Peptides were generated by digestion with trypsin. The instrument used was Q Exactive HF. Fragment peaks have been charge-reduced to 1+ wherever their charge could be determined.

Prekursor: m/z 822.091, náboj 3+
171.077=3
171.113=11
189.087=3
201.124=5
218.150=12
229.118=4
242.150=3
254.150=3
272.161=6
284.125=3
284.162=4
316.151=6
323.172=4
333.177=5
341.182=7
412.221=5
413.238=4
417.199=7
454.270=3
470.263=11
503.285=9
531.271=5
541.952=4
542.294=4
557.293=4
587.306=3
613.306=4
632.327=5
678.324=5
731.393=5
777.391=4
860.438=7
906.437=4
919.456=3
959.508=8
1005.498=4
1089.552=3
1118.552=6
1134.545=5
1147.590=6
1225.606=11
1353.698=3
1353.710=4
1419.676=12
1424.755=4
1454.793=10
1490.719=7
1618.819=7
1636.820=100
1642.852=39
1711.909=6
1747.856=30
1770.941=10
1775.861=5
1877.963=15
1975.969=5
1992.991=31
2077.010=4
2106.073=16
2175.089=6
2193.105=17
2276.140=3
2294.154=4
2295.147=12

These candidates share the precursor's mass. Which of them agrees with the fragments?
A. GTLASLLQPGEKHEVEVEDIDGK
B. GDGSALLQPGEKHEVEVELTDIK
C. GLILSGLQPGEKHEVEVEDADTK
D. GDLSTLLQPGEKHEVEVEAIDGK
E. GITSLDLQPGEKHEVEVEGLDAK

(E)
A count of matched b and y ions gives 4 for A, 1 for B, 3 for C, 11 for D and 20 for E.

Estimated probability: 0.99
Ion assignments:
| m/z | ion |
|---|---|
| 171.077 | int. TS-H2O |
| 171.113 | b2 |
| 189.087 | int. TS |
| 201.124 | y2-NH3 |
| 218.150 | y2 |
| 229.118 | int. LD |
| 242.150 | int. LQ |
| 254.150 | b3-H2O |
| 272.161 | b3 |
| 284.125 | int. PGE |
| 316.151 | y3-NH3 |
| 333.177 | y3 |
| 341.182 | b4-H2O |
| 412.221 | int. PGEK |
| 417.199 | int. TSLD |
| 454.270 | b5-H2O |
| 470.263 | int. LDLQ |
| 503.285 | y5 |
| 587.306 | b6 |
| 613.306 | y11++ |
| 632.327 | y6 |
| 678.324 | int. PGEKHE |
| 731.393 | y7 |
| 860.438 | y8 |
| 959.508 | y9 |
| 1147.590 | y21++ |
| 1225.606 | y11 |
| 1353.698 | y12 |
| 1618.819 | y15-H2O |
| 1636.820 | y15 |
| 1747.856 | y16-NH3 |
| 1877.963 | y17 |
| 1975.969 | y18-NH3 |
| 1992.991 | y18 |
| 2106.073 | y19 |
| 2175.089 | y20-H2O |
| 2193.105 | y20 |
| 2276.140 | y21-H2O |
| 2294.154 | y21 |